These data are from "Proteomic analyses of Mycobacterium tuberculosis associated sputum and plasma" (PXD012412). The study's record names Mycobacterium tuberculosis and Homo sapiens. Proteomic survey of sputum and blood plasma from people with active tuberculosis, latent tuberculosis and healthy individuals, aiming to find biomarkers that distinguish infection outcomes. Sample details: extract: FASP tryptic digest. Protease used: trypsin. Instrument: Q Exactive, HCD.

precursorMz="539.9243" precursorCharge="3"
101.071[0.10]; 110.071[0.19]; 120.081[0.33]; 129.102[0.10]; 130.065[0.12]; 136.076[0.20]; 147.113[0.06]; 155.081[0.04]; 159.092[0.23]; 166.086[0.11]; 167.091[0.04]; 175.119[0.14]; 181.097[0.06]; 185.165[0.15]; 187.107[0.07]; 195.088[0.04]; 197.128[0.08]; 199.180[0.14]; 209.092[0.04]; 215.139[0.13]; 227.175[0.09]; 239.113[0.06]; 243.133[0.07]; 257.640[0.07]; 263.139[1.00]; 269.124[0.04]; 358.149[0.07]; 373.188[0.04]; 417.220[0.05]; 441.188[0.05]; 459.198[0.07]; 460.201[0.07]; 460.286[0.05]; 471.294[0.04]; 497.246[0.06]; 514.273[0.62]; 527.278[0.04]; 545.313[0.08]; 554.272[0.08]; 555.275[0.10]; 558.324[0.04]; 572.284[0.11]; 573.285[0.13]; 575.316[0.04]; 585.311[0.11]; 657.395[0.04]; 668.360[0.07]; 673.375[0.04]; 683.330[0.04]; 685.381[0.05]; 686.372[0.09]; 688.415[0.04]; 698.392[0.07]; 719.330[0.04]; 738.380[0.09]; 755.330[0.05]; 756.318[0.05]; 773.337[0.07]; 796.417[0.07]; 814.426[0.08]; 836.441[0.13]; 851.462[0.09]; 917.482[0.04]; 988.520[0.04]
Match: QLGC[Carbamidomethyl]GWAM[Oxidation]LAPGNAR, probability 99%
Calculated monoisotopic mass: 1616.7552 Da
Matched intensity: 27%
Bonds covered: 7 of 14
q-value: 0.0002
Source protein: Scavenger receptor cysteine-rich domain-containing protein DMBT1 (DMBT1, Q9UGM3)
Residues: 534-548
Measured neutral mass: 1616.751 Da
Residues whose order the peaks leave open: Q1-C4, G5-A7, G12-A14
Labelled peaks: 514.273 = y(5), 159.092 = imm W, 175.119 = y(1), 585.311 = y(6), 101.071 = a(1), 257.640 = y(5)^2, 459.198 = b(4), 698.392 = y(7), 773.337 = b(7), 497.246 = y(5)-NH3, 417.220 = y(4), 441.188 = b(4)-H2O, 756.318 = b(7)-NH3, 755.330 = b(7)-H2O, 269.124 = int. PGN